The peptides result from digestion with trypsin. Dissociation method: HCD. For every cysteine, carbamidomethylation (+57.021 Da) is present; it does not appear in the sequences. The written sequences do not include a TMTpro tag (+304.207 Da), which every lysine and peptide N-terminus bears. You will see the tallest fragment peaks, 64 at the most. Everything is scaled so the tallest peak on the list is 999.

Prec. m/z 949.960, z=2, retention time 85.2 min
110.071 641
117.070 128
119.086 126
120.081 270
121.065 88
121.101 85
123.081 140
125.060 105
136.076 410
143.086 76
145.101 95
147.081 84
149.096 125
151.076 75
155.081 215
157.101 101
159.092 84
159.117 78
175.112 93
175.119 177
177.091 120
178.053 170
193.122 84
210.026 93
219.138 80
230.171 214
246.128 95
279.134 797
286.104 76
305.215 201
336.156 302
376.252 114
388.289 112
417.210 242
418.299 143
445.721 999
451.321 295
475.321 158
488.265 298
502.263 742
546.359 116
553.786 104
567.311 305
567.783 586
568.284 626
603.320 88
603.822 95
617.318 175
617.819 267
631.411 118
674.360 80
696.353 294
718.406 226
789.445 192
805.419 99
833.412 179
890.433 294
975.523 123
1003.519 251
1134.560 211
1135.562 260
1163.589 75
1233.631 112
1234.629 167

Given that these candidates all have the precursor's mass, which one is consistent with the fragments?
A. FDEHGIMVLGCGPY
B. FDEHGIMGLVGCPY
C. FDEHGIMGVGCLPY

Answer: A
How many b and y ions match? 11 for A, 8 for B and 8 for C.

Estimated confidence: secure, 99%
Ion assignments:
ion	m/z
y2	279.134
immonium H	110.071
b7 2+ isotope	568.284
b7 2+	567.783
immonium Y	136.076
b2	567.311
y3	336.156
b3	696.353
b5	890.433
immonium F	120.081
b8 2+ isotope	617.819
b7 isotope	1135.562
b6	1003.519
b7	1134.560
tag ion	305.215
b4	833.412
b8 2+	617.318
b8 isotope	1234.629
a6	975.523
b8	1233.631
a4	805.419